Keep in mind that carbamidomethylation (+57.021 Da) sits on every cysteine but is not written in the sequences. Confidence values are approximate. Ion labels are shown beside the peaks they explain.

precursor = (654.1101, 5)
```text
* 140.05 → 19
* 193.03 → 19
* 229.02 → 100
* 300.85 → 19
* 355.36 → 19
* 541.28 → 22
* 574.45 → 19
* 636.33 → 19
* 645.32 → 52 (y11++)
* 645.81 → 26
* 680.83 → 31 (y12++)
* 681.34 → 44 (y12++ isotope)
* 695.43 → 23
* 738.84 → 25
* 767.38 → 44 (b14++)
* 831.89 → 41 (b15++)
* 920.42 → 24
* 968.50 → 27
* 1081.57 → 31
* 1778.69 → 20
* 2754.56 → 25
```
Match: GPAEEEKRPLAPEEEEDAGCRDLESLSPR
Confidence: 60%
Observed mass: 3265.514 Da

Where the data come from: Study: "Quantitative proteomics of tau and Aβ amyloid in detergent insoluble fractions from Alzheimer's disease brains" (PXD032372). The sample originates from Homo sapiens. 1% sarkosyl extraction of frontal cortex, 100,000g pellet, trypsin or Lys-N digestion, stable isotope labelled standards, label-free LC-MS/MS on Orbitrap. Recorded for this sample: material: frontal cortex; clinical group: Alzheimer's disease. For digestion, trypsin was used. The measurements used Orbitrap Eclipse as the mass spectrometer and HCD for fragmentation.